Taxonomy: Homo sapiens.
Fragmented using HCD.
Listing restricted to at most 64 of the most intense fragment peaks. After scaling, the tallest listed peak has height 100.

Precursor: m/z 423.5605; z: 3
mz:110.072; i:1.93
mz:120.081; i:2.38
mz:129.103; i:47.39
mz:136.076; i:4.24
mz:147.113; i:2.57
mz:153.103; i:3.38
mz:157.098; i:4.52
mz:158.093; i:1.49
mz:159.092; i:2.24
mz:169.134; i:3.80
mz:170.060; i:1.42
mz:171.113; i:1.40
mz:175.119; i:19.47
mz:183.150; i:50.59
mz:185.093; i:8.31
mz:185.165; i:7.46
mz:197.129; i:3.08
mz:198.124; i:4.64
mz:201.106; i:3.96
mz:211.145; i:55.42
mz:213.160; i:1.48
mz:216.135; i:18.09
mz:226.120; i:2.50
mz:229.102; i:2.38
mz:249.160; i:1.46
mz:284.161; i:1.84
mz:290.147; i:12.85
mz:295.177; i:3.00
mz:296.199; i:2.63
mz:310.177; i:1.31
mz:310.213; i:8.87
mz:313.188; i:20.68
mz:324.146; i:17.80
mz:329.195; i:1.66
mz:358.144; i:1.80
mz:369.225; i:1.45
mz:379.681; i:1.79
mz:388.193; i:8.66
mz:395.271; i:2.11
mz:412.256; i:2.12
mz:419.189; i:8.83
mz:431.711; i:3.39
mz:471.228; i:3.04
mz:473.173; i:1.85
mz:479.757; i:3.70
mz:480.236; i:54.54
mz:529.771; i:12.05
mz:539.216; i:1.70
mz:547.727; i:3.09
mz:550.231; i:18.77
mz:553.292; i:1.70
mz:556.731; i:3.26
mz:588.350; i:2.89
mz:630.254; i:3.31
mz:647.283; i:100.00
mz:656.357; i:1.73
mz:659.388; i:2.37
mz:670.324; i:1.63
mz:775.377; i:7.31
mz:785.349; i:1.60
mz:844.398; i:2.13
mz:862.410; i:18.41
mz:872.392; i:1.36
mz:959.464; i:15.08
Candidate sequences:
  PLVPSKPMEDR	confident
Molecular formula: C55H93N15O17S
Precursor error: +0.2 ppm
Explained intensity: 83%
Backbone bonds with an ion: 9 of 10
Source protein: Mediator of RNA polymerase II transcription subunit 13 (MED13, Q9UHV7)
Location: 568-578
Protein's organism: Homo sapiens
Annotated peaks:
mz:110.072; i:1.93; label:?
mz:120.081; i:2.38; label:?
mz:129.103; i:47.39; label:?
mz:136.076; i:4.24; label:?
mz:147.113; i:2.57; label:?
mz:153.103; i:3.38; label:?
mz:157.098; i:4.52; label:PS-CO internal
mz:158.093; i:1.49; label:y(1)-NH3
mz:159.092; i:2.24; label:?
mz:169.134; i:3.80; label:VP-CO internal
mz:170.060; i:1.42; label:?
mz:171.113; i:1.40; label:?
mz:175.119; i:19.47; label:y(1)
mz:183.150; i:50.59; label:a(2)
mz:185.093; i:8.31; label:PS internal
mz:185.165; i:7.46; label:LV-CO internal
mz:197.129; i:3.08; label:VP internal
mz:198.124; i:4.64; label:SK-H2O internal
mz:201.106; i:3.96; label:PM-CO internal
mz:211.145; i:55.42; label:b(2)
mz:213.160; i:1.48; label:LV internal
mz:216.135; i:18.09; label:SK internal
mz:226.120; i:2.50; label:?
mz:229.102; i:2.38; label:PM internal
mz:249.160; i:1.46; label:?
mz:284.161; i:1.84; label:VPS internal
mz:290.147; i:12.85; label:y(2)
mz:295.177; i:3.00; label:PSK-H2O internal
mz:296.199; i:2.63; label:?
mz:310.177; i:1.31; label:?
mz:310.213; i:8.87; label:b(3)
mz:313.188; i:20.68; label:PSK internal
mz:324.146; i:17.80; label:y(5)²⁺
mz:329.195; i:1.66; label:?
mz:358.144; i:1.80; label:PME internal
mz:369.225; i:1.45; label:?
mz:379.681; i:1.79; label:y(6)-NH3²⁺
mz:388.193; i:8.66; label:y(6)²⁺
mz:395.271; i:2.11; label:?
mz:412.256; i:2.12; label:VPSK internal
mz:419.189; i:8.83; label:y(3)
mz:431.711; i:3.39; label:y(7)²⁺
mz:471.228; i:3.04; label:y(8)-H2O²⁺
mz:473.173; i:1.85; label:PMED internal
mz:479.757; i:3.70; label:?
mz:480.236; i:54.54; label:y(8)²⁺
mz:529.771; i:12.05; label:y(9)²⁺
mz:539.216; i:1.70; label:?
mz:547.727; i:3.09; label:?
mz:550.231; i:18.77; label:y(4)
mz:553.292; i:1.70; label:?
mz:556.731; i:3.26; label:?
mz:588.350; i:2.89; label:?
mz:630.254; i:3.31; label:y(5)-NH3
mz:647.283; i:100.00; label:y(5)
mz:656.357; i:1.73; label:?
mz:659.388; i:2.37; label:?
mz:670.324; i:1.63; label:PSKPME internal
mz:775.377; i:7.31; label:y(6)
mz:785.349; i:1.60; label:?
mz:844.398; i:2.13; label:y(7)-H2O
mz:862.410; i:18.41; label:y(7)
mz:872.392; i:1.36; label:?
mz:959.464; i:15.08; label:y(8)